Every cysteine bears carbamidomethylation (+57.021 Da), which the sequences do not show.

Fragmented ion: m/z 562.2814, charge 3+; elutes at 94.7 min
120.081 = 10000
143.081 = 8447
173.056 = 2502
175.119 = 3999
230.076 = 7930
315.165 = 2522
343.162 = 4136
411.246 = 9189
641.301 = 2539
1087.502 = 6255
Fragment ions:
* 175.119 = y1+ +R
* 411.246 = y3+ +HV
* 641.301 = y5+ +DD
* 143.081 = b2+ +AA
* 173.056 = int(DG)
* 230.076 = int(DGG)
* 343.162 = int(DGGL)
* 120.081 = immonium F
Best candidate: AADGGLIAEFVDDHVR (90%)
PTMs: none
Molecular formula: C73H113N21O25
Monoisotopic mass: 1683.8216 Da
Precursor neutral mass: 1683.822 Da
Stretches of unproven order: D3-V11, H14-V15

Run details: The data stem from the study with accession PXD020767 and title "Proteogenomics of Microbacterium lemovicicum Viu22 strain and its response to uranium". The sample comes from Microbacterium sp. LEw-1055. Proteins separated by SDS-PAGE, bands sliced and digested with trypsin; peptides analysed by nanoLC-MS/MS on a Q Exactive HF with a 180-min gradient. Sample details: strain: Viu22. Protease: trypsin. Mass spectrometer used: Q Exactive HF.